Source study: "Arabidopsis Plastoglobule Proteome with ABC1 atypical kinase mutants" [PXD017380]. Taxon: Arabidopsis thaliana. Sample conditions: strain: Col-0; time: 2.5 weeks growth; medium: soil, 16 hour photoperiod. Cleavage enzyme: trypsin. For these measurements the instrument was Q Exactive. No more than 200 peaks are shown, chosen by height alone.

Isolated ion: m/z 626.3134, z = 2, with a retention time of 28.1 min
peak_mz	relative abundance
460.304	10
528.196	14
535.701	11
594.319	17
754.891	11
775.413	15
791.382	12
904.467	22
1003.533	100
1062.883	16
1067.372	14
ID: TM[Oxidation]VEDAETIVK - probable, 90%
PTMs: oxidation on M2
Molecular formula: C52H90N12O21S
Error: +4.7 ppm
Share of listed intensity explained: 61%
Bond coverage: 4 of 10
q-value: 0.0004
Neutral mass: 1250.612 Da
Stretches of unproven order: T1-M2, D5-E7, T8-K11
Explained peaks:
460.304  y4
775.413  y7
904.467  y8
1003.533  y9